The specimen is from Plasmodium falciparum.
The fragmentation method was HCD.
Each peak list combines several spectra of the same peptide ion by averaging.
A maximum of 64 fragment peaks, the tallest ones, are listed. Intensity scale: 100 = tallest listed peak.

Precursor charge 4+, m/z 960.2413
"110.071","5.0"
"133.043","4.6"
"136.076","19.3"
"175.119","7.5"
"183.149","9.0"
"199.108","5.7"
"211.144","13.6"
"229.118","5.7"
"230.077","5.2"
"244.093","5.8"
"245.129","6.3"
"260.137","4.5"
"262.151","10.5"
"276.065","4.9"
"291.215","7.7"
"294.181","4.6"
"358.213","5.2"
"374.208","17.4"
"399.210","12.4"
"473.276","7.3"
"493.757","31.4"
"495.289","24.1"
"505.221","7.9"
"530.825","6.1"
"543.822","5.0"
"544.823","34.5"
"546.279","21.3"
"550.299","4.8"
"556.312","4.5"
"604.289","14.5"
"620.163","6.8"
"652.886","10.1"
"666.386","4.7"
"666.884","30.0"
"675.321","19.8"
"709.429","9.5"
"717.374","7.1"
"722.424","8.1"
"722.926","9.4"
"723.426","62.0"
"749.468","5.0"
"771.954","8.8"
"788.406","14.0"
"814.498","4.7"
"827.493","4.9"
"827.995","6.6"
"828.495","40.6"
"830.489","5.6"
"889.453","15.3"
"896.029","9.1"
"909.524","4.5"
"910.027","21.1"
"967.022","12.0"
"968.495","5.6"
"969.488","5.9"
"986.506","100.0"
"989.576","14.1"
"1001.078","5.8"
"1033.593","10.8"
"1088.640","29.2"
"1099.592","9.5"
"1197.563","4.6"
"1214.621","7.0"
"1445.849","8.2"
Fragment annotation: 110.071 = imm. H; 133.043 = imm. C(cam); 136.076 = imm. Y; 175.119 = y1; 183.149 = internal-LP-28; 199.108 = internal-PT; 211.144 = internal-LP; 229.118 = internal-DL; 230.077 = internal-DN; 245.129 = internal-PF; 260.137 = b1; 262.151 = y2; 276.065 = internal-C[+57.0215]D; 358.213 = internal-PFL; 374.208 = internal-PLY; 399.210 = y3; 473.276 = internal-PLYV; 493.757 = y8^2+; 495.289 = b6^2+; 505.221 = b3; 544.823 = b7^2+; 546.279 = y4; 550.299 = y9^2+; 604.289 = b4; 666.884 = b9^2+; 675.321 = y5; 717.374 = b5; 723.426 = b10^2+; 771.954 = b11^2+; 788.406 = y6; 828.495 = b12^2+; 889.453 = y7; 910.027 = b13^2+; 968.495 = y8-18; 969.488 = y8-17; 986.506 = y8; 989.576 = b6; 1001.078 = b15-18^2+; 1088.640 = b7; 1099.592 = y9; 1214.621 = y10; 1445.849 = b10
Top candidate: [+144.1021]-DMNVIK[+144.1021]VPFLPLYVTTC[+57.0215]DNDDLPTLEFHSR
Assignment confidence: 99%
Modified residues: an iTRAQ 4-plex tag on the N-terminus, an iTRAQ 4-plex tag on K6 and carbamidomethylation on C17 | Molecular formula: C167[13C]6H269N41[15N]2O51S2 | Backbone bonds with an ion: 21 of 29 | Source protein: Plasmepsin IV (PMIV, Q8IM16) | Residues the ladder does not order: M2-N3, P8-F9, V14-D20